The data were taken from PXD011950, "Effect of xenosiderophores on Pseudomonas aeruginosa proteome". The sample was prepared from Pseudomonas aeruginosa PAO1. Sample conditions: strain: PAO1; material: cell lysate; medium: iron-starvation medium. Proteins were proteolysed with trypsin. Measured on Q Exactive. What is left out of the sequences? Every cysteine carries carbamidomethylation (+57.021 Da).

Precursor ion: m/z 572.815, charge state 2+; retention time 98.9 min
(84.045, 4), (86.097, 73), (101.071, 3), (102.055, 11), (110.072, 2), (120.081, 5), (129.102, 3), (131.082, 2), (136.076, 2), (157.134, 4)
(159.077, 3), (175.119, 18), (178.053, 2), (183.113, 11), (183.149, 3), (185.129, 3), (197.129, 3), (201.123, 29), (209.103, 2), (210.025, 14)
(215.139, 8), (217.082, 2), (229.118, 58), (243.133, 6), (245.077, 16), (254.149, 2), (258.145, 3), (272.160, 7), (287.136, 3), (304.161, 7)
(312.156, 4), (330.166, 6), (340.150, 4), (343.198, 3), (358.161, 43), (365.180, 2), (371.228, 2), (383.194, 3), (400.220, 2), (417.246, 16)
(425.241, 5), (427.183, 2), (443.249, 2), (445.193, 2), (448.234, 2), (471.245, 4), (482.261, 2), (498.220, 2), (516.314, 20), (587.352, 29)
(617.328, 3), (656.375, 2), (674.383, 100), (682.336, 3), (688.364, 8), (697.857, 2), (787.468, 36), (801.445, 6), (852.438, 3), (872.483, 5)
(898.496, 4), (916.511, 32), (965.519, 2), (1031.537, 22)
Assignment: LDELSAVLER
Confidence: 99%
PTMs: none | Monoisotopic mass: 1143.6136 Da | Matched intensity: 84% | Protein: Poly(3-hydroxyalkanoate) granule-associated protein PhaI (PA5061, Q9HUC2) | Protein positions: 124-133 | Residues the ladder does not order: none
Fragment matches: imm. E-H2O = 84.045; imm. L/I = 86.097; imm. E = 102.055; int(SA-CO) = 131.082; int(SA) = 159.077; y1 = 175.119; a2 = 201.123; int(EL-CO) = 215.139; int(DE-CO) = 217.082; b2 = 229.118; int(EL) = 243.133; int(DE) = 245.077; int(LSA-H2O) = 254.149; int(SAV) = 258.145; int(LSA) = 272.160; y2-NH3 = 287.136; y2 = 304.161; a3 = 330.166; b3-H2O = 340.150; b3 = 358.161; int(LSAV) = 371.228; y3-NH3 = 400.220; y3 = 417.246; a4 = 443.249; int(DELS) = 445.193; b4 = 471.245; y4 = 516.314; y5 = 587.352; y6-H2O = 656.375; y6 = 674.383; y7 = 787.468; y8-H2O = 898.496; y8 = 916.511; y9 = 1031.537